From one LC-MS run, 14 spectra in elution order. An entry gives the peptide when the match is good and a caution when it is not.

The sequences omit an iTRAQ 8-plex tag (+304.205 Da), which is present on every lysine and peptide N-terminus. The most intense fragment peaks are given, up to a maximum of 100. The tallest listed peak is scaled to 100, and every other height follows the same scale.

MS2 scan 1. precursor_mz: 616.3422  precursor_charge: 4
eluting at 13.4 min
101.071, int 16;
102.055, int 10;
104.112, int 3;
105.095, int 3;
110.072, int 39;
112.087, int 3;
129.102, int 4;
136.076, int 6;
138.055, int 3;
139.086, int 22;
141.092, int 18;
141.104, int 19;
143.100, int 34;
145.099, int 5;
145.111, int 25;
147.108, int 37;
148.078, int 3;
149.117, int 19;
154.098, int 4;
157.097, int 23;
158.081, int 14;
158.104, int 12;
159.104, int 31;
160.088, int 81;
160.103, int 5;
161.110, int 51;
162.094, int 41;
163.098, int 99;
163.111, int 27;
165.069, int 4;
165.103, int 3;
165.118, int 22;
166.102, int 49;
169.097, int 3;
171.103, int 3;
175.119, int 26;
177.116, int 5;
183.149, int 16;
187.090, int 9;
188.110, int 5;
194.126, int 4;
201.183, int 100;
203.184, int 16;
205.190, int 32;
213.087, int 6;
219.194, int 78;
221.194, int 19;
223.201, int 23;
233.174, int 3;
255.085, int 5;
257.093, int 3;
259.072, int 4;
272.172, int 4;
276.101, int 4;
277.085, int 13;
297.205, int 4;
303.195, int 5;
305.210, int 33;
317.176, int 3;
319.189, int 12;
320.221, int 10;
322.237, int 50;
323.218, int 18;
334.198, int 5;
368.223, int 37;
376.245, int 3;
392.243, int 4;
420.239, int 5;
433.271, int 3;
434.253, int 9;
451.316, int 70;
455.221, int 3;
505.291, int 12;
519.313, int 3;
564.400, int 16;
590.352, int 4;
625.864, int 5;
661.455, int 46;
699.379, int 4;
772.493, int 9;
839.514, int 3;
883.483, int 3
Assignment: KQDGAAAM(+15.99)EM(+15.99)QPLK
Probability: 85%
Explained peaks: 451.316 y1 | 661.455 y3 | 305.210 intact tag | 101.071 imm Q | 564.400 y2 | 102.055 imm E | 772.493 y4-NH3 | 625.864 b7++ | 590.352 b6++ | 699.379 b8++ | 519.313 b4++

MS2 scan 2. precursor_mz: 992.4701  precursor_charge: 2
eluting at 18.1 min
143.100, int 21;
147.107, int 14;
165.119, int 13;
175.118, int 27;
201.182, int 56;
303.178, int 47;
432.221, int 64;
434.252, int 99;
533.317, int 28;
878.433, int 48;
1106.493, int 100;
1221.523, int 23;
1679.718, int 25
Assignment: EVTENSEELTDEQR with an M+1 precursor
Probability: 80%
Explained peaks: 1106.493 y9 | 434.252 b1 | 432.221 y3 | 303.178 y2 | 533.317 b2 | 175.118 y1

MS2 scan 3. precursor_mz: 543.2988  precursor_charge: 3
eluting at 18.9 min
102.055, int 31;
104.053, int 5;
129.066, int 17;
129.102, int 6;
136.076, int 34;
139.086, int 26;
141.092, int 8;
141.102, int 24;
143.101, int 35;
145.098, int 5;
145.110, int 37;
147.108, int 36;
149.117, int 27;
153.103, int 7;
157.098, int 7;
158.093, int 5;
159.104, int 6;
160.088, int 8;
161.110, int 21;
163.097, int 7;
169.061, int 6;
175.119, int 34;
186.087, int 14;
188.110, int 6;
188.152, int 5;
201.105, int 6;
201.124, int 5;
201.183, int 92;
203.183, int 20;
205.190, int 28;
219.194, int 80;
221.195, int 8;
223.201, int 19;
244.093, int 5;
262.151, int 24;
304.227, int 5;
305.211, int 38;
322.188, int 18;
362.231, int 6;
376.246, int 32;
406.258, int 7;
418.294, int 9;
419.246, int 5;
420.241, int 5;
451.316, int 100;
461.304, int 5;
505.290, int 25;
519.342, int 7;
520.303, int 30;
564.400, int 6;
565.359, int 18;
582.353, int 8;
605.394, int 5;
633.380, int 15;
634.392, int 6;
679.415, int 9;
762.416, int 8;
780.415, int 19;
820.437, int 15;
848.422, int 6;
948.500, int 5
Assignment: AELDDTPMK
Probability: 80%
Explained peaks: 451.316 y1 | 305.211 intact tag | 376.246 b1 | 102.055 imm E | 505.290 b2 | 679.415 y3 | 582.353 y2 | 848.422 b5 | 104.053 imm M

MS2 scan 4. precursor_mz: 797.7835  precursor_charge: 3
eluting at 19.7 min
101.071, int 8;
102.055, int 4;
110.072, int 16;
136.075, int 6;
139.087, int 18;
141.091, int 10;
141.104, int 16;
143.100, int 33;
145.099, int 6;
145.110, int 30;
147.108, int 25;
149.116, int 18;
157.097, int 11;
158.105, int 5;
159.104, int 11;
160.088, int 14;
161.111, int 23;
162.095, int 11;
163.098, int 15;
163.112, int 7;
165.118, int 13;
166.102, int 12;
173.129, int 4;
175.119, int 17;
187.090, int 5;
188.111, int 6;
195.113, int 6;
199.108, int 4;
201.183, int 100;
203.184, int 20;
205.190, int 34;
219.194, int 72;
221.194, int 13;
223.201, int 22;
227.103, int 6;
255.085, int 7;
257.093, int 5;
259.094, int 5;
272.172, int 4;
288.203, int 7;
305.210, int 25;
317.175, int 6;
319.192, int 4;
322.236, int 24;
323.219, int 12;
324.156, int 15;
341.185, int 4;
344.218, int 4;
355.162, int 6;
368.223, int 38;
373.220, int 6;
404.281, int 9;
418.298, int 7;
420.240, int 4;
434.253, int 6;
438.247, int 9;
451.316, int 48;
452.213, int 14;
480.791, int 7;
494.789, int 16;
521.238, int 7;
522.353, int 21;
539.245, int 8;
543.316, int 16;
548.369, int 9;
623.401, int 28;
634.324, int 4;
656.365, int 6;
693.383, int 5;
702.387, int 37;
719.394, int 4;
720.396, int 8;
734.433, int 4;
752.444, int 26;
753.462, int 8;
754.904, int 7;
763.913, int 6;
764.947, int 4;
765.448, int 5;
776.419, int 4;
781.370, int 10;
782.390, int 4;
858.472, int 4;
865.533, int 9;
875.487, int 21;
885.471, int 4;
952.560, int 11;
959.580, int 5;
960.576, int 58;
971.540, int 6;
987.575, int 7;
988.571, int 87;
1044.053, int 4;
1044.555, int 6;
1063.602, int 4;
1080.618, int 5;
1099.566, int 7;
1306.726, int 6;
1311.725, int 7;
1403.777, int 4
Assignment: EREVGIPPEQSLETAK
Probability: 99%
Explained peaks: 988.571 b6 | 960.576 a6 | 451.316 y1 | 702.387 y10++ | 623.401 y3 | 752.444 y4 | 305.210 intact tag | 522.353 y2 | 875.487 b5 | 494.789 b6++ | 543.316 b7++ | 324.156 internal-PPE | 452.213 internal-PPEQ | 952.560 y6 | 438.247 b5++ | 865.533 y5 | 720.396 b10++ | 539.245 internal-PPEQS | 101.071 imm Q | 1311.725 b9 | 754.904 b11-H2O++ | 434.253 b1 | 355.162 internal-PEQ | 656.365 b9++ | 971.540 b6-NH3 | 1306.726 y9 | 763.913 b11++ | 1080.618 y7 | 693.383 y10-H2O++ | 1063.602 y7-NH3 | 719.394 b3 | 102.055 imm E | 858.472 b5-NH3 | 734.433 y4-H2O | 1403.777 y10

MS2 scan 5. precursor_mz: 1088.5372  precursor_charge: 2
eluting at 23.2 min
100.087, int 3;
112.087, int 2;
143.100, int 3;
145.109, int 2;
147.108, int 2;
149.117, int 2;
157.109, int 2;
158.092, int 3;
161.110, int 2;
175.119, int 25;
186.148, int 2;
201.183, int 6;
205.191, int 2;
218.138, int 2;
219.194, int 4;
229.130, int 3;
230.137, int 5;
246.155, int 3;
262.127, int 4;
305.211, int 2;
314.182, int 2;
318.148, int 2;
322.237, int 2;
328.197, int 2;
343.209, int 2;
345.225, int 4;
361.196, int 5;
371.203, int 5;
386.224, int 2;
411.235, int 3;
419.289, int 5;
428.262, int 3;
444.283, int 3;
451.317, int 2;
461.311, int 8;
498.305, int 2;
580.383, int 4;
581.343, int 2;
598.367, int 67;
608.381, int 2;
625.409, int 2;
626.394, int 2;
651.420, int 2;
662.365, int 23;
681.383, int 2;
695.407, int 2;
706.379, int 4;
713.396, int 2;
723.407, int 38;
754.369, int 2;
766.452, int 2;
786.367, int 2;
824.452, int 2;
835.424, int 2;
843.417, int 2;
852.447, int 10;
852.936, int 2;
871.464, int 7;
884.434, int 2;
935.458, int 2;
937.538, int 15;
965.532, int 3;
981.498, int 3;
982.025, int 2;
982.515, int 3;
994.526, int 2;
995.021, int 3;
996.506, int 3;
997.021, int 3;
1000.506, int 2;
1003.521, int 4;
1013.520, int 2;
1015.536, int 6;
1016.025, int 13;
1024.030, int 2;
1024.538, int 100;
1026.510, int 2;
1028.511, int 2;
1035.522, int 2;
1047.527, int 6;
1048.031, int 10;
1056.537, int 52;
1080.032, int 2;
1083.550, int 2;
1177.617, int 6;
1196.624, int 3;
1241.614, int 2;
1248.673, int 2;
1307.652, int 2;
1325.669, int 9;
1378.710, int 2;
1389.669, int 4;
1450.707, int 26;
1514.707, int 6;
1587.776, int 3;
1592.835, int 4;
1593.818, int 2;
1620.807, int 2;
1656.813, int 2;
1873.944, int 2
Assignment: RFDEIM(+15.99)EASDGIM(+15.99)VAR
Probability: 99%
Explained peaks: 598.367 y6-CH4SO | 1056.537 p-CH4SO++ | 723.407 b3 | 1450.707 b10-CH4SO | 175.119 y1 | 662.365 y6 | 937.538 a5 | 852.447 b4 | 461.311 b1 | 871.464 y9-CH4SO | 1514.707 b10 | 1177.617 b7-CH4SO | 706.379 b3-NH3 | 345.225 y3 | 1389.669 y13-CH4SO | 580.383 a2 | 246.155 y2 | 229.130 y2-NH3 | 965.532 b5 | 158.092 y1-NH3 | 428.262 y4-CH4SO | 305.211 intact tag | 835.424 b4-NH3 | 112.087 imm R-NH3 | 935.458 y9 | 1080.032 p-NH3++ | 1000.506 y10-CH4SO | 786.367 b11++ | 318.148 internal-GIM(+15.99) | 1241.614 b7 | 824.452 a4 | 713.396 y7-CH4SO | 157.109 y1-H2O | 328.197 y3-NH3 | 1620.807 b12-CH4SO | 608.381 b2 | 695.407 a3

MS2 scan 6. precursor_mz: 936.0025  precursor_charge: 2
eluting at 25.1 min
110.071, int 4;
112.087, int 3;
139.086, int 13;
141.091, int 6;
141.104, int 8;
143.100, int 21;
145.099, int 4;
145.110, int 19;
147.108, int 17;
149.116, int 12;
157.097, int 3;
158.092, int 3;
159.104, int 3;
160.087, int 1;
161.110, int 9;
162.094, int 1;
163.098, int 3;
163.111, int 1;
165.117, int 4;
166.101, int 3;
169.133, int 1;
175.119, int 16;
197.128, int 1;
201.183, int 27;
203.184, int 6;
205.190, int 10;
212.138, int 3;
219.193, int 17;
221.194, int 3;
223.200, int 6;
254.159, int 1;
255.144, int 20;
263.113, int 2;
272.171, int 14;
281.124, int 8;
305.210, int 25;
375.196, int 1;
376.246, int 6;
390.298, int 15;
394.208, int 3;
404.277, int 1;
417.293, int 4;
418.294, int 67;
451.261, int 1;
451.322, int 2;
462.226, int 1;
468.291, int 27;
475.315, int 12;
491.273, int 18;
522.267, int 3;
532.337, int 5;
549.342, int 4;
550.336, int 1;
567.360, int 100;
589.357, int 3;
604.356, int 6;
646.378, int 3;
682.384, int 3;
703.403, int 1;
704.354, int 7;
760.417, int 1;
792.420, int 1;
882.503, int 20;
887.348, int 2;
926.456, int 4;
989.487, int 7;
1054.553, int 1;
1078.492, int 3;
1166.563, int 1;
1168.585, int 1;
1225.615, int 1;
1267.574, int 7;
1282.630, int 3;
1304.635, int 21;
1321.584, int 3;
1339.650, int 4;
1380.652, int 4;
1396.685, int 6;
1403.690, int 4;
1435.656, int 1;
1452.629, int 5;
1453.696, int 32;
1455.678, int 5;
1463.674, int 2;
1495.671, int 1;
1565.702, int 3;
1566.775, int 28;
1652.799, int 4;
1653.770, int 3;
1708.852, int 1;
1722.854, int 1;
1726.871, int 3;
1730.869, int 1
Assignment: IGGGGGGGGDSLDVPVPR
Probability: 99%
Explained peaks: 567.360 y5 | 418.294 b1 | 1453.696 y17 | 468.291 y4 | 305.210 intact tag | 1304.635 b13 | 255.144 y2-NH3 | 882.503 y8 | 175.119 y1 | 390.298 a1 | 272.171 y2 | 475.315 b2 | 989.487 b10 | 1396.685 y16 | 532.337 b3 | 1403.690 b14 | 1339.650 y15 | 589.357 b4 | 646.378 b5 | 158.092 y1-NH3 | 1282.630 y14 | 112.087 imm R-NH3 | 682.384 y6 | 1168.585 y12 | 197.128 internal-VP | 169.133 internal-VP-CO | 550.336 y5-NH3 | 760.417 b7 | 1225.615 y13 | 703.403 b6 | 254.159 y2-H2O | 451.261 y4-NH3 | 1054.553 y10
Looks chimeric with: IMGADTSADLEETGR/2 at m/z 935.46, with 462.226 y4 | 704.354 y6 | 792.420 b5 | 1078.492 y10 | 1166.563 b9 | 1321.584 y13 | 1452.629 y14

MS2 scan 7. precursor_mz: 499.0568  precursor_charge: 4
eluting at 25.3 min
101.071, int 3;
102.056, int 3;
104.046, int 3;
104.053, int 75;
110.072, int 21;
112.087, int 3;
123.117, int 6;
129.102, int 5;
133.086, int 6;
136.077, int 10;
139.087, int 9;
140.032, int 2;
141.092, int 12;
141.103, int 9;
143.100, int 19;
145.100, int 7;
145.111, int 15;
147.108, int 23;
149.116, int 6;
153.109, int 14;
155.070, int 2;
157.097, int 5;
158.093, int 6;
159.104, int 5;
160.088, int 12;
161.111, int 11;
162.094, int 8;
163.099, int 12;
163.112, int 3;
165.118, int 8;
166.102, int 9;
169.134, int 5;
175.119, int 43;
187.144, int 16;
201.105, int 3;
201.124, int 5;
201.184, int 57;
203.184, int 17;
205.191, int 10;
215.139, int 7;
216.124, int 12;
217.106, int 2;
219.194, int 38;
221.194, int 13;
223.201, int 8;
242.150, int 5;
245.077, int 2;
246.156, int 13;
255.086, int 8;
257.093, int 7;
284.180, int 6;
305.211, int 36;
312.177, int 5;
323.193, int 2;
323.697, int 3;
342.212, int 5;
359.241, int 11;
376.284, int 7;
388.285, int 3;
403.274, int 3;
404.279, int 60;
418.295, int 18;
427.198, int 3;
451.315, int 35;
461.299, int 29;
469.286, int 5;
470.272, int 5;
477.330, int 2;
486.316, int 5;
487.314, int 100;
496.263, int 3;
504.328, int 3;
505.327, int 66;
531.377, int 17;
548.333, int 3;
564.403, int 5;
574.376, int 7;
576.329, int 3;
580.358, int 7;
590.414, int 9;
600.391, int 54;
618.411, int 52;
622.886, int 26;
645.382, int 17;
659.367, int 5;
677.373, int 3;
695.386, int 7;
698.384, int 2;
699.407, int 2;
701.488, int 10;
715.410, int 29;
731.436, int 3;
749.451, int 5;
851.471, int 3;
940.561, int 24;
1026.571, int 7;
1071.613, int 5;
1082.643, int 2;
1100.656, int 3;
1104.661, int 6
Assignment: VTIMPKDIQLAR
Probability: 99%
Explained peaks: 487.314 b2-H2O | 104.053 imm M | 505.327 b2 | 404.279 b1 | 600.391 y5 | 618.411 b3 | 175.119 y1 | 305.211 intact tag | 715.410 y6 | 622.886 y8++ | 187.144 internal-TI-CO | 246.156 y2 | 359.241 y3 | 590.414 a3 | 376.284 a1 | 215.139 internal-TI | 158.093 y1-NH3 | 749.451 b4 | 342.212 y3-NH3 | 469.286 y4-H2O | 470.272 y4-NH3 | 242.150 internal-IQ | 101.071 imm Q | 112.087 imm R-NH3 | 548.333 internal-KD | 731.436 b4-H2O | 698.384 y6-NH3 | 477.330 a2

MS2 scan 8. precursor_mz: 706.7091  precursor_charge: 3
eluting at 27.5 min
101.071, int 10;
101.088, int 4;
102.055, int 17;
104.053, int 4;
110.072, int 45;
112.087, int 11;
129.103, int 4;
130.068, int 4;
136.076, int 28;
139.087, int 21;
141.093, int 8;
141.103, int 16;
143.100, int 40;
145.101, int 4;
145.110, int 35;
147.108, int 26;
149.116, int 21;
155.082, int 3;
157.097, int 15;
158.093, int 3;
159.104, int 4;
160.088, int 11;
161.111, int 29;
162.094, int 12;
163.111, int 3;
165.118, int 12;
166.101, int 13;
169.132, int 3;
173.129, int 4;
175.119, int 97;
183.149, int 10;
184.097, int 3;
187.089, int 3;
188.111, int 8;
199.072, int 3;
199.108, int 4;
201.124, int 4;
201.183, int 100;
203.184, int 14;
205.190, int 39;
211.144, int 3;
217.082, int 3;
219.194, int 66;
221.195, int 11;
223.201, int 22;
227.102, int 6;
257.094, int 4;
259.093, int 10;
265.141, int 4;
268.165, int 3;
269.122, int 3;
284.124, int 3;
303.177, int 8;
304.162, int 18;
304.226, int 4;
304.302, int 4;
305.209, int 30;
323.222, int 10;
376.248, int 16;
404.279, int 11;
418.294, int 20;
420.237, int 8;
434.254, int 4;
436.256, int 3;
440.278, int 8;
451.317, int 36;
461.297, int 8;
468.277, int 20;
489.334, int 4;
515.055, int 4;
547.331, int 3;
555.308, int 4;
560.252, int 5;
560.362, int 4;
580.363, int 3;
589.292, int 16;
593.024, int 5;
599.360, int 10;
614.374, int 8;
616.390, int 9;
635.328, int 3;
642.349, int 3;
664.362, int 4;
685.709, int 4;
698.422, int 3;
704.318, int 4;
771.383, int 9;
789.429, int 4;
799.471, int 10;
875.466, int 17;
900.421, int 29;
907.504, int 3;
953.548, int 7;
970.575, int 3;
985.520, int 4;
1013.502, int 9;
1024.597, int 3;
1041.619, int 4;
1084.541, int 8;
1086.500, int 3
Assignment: YSSEEIAM(+15.99)ATVTALRR
Probability: 99%
Explained peaks: 175.119 y1 | 900.421 b5 | 136.076 imm Y | 468.277 b1 | 102.055 imm E | 112.087 imm R-NH3 | 599.360 y5-NH3 | 799.471 y7-NH3 | 771.383 b4 | 1013.502 b6 | 616.390 y5 | 1084.541 b7 | 440.278 a1 | 985.520 a6 | 555.308 b2 | 104.053 imm M | 1041.619 y10-CH4SO | 158.093 y1-NH3 | 970.575 y9-CH4SO

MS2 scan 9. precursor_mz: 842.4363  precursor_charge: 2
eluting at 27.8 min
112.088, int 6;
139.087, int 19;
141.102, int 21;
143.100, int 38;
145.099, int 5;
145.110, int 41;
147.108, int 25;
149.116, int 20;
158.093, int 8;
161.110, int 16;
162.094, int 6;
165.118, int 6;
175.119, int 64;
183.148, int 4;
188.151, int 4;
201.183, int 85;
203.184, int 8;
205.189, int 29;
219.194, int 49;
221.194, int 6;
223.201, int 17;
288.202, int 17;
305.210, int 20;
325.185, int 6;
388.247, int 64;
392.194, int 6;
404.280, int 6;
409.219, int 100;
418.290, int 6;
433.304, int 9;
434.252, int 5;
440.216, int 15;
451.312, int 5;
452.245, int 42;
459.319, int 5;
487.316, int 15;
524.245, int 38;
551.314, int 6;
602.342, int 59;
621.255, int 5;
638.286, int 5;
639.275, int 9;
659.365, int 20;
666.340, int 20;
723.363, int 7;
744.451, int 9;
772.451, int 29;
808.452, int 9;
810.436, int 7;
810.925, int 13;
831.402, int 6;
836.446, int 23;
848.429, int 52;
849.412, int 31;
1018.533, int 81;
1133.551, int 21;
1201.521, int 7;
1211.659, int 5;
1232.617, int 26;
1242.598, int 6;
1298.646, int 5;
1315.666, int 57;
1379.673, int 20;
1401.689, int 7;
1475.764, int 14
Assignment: M(+15.99)VDGLPINDFSR
Probability: 99%
Explained peaks: 409.219 y3 | 1018.533 y9 | 175.119 y1 | 602.342 b3-CH4SO | 848.429 y7 | 452.245 b1 | 524.245 y4 | 772.451 b5-CH4SO | 1232.617 y11 | 836.446 b5 | 1133.551 y10 | 305.210 intact tag | 659.365 b4-CH4SO | 666.340 b3 | 487.316 b2-CH4SO | 808.452 a5 | 158.093 y1-NH3 | 810.436 p-CH4SO++ | 723.363 b4 | 325.185 internal-PIN | 392.194 y3-NH3 | 112.088 imm R-NH3 | 831.402 y7-NH3 | 551.314 b2 | 1211.659 b9-CH4SO | 621.255 y5-NH3 | 638.286 y5

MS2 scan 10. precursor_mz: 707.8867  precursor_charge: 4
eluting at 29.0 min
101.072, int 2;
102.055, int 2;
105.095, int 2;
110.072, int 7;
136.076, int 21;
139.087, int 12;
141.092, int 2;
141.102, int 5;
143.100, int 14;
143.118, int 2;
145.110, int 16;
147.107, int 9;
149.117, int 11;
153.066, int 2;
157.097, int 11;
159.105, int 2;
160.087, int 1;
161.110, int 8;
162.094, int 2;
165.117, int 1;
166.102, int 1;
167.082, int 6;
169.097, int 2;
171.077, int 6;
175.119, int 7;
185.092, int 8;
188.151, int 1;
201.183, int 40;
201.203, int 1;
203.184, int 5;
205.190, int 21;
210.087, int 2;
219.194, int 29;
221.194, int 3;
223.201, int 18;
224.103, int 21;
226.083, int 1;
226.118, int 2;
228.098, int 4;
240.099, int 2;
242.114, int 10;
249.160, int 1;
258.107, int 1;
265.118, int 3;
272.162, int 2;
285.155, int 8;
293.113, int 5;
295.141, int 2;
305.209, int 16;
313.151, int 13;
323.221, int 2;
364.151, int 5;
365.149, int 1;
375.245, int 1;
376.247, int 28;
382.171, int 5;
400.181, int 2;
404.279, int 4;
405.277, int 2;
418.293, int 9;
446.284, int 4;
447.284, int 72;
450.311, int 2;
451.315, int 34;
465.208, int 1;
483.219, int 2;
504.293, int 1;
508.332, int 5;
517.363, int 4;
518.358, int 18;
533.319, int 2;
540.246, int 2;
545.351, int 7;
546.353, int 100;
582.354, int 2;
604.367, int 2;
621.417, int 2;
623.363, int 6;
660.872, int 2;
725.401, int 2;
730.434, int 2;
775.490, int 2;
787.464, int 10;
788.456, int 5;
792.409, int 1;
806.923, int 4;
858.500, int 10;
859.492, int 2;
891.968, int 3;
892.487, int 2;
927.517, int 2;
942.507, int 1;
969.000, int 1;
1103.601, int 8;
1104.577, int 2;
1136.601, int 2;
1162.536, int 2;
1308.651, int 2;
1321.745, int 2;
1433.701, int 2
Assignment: AAVPSGASTGIYEALELRDGDK
Probability: 99%
Explained peaks: 546.353 b3 | 447.284 b2 | 451.315 y1 | 376.247 b1 | 136.076 imm Y | 224.103 internal-PSG-H2O | 518.358 a3 | 305.209 intact tag | 313.151 internal-PSGA | 157.097 internal-PS-CO | 242.114 internal-PSG | 858.500 b7 | 787.464 b6 | 185.092 internal-PS | 1103.601 b10 | 623.363 y3 | 167.082 internal-PS-H2O | 293.113 internal-YE | 364.151 internal-YEA | 806.923 y11++ | 891.968 y13++ | 265.118 internal-YE-CO | 927.517 b8-H2O | 660.872 y9++ | 400.181 internal-PSGAS | 730.434 b5 | 1136.601 y7 | 272.162 internal-TGI | 725.401 y10++ | 102.055 imm E | 942.507 y14++ | 504.293 y6++

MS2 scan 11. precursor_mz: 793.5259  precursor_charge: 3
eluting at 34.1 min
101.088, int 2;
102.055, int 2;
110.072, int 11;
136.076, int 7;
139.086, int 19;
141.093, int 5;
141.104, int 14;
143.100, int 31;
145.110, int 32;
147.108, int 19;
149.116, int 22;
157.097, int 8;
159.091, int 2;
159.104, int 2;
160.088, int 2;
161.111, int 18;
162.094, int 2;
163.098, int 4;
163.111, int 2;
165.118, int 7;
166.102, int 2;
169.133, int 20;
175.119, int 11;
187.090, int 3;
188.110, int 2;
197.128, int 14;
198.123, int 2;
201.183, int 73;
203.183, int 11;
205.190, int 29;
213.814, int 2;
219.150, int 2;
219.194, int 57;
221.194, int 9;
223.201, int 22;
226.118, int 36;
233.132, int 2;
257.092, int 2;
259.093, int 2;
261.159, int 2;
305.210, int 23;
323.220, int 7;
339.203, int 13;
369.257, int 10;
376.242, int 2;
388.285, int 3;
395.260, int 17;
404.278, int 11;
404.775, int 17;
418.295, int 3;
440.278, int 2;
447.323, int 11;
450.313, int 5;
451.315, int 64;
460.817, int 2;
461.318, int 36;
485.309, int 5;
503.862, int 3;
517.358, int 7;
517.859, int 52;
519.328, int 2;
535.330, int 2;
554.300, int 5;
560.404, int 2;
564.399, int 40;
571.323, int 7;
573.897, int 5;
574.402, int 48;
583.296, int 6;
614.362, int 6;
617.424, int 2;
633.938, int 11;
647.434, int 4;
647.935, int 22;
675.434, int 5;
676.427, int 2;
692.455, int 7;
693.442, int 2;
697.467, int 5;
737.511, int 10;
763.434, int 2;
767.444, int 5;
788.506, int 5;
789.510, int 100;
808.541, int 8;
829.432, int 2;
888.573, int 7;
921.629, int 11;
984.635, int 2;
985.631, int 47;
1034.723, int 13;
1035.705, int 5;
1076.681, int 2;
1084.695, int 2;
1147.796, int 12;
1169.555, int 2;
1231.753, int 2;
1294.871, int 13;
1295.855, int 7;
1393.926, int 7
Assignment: KAIIIFVPVPQLK
Probability: 99%
Explained peaks: 789.510 y4 | 451.315 y1 | 517.859 b4++ | 574.402 b5++ | 985.631 y6 | 564.399 y2 | 461.318 b3++ | 226.118 internal-PQ | 305.210 intact tag | 647.935 b6++ | 169.133 internal-VP-CO | 395.260 y4++ | 404.775 b2++ | 197.128 internal-VP | 339.203 internal-PQL | 1034.723 b4 | 1294.871 b6 | 1147.796 b5 | 921.629 b3 | 369.257 b1++ | 737.511 b1 | 808.541 b2 | 692.455 y3 | 1393.926 b7 | 888.573 y5 | 697.467 b7++ | 675.434 y3-NH3 | 261.159 internal-IF | 1084.695 y7 | 1231.753 y8 | 198.123 internal-PQ-CO

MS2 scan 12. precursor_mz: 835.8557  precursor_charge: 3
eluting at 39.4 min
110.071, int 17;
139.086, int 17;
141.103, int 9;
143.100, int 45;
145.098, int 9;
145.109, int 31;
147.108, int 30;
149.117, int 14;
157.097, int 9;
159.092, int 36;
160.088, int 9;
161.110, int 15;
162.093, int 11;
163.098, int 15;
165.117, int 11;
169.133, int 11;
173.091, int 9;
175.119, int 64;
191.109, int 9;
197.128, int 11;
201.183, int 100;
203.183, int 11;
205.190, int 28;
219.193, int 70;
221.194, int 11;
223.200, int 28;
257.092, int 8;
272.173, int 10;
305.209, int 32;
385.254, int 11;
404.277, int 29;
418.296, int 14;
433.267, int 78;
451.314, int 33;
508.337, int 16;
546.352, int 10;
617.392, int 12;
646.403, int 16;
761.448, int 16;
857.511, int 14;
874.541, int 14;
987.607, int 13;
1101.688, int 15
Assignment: QLASGLLLVTGPLALNRVPLR
Probability: 90%
Explained peaks: 433.267 b1 | 175.119 y1 | 761.448 b5 | 874.541 b6 | 857.511 b6-NH3 | 987.607 b7 | 617.392 b3 | 385.254 y3 | 546.352 b2

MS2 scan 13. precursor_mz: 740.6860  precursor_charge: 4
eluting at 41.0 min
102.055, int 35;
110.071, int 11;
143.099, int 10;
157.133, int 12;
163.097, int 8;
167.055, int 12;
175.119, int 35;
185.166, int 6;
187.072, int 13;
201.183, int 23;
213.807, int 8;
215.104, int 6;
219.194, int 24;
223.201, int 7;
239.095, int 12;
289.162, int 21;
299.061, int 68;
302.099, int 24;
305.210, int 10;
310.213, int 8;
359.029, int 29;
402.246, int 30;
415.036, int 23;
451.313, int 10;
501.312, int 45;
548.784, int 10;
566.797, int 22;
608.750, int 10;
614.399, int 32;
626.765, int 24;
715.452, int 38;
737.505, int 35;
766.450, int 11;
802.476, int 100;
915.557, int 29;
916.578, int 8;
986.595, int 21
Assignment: KPLVIVAEDVDGEALSTLVLNR
Probability: 90%
Explained peaks: 802.476 y7 | 501.312 y4 | 715.452 y6 | 737.505 b1 | 175.119 y1 | 102.055 imm E | 614.399 y5 | 402.246 y3 | 915.557 y8 | 302.099 internal-DGE | 986.595 y9 | 289.162 y2 | 187.072 internal-GE | 305.210 intact tag | 310.213 internal-PLV | 215.104 internal-DV

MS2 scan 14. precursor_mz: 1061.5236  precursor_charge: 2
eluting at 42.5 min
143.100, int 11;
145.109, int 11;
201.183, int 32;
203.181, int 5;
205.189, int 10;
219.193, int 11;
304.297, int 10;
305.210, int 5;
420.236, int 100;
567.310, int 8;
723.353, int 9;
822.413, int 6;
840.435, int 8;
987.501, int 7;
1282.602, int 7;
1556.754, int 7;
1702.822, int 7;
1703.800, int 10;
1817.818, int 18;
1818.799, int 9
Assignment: DFSSVFQFLREEEGQ
Probability: 80%
Explained peaks: 420.236 b1 | 723.353 b4-H2O | 840.435 b5 | 567.310 b2 | 1702.822 y14 | 1282.602 y10 | 987.501 b6 | 822.413 b11-NH3++ | 305.210 intact tag

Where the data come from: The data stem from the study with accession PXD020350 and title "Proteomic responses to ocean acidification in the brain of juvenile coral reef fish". The analysed material came from Acanthochromis polyacanthus. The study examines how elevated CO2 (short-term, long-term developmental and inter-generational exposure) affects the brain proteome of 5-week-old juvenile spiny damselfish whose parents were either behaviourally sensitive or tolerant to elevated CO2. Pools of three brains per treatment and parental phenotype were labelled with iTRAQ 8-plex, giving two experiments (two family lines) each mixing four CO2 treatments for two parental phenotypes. Conditions of this sample: material: whole brain; time: juvenile, 5 weeks old; extract: protein, tryptic peptides, SCX fractionated; mixed channels: control and elevated CO2 (short-term, long-term, inter-generational) for sensitive and tolerant parental phenotypes. The peptides result from digestion with trypsin. Spectra were acquired on Q Exactive HF.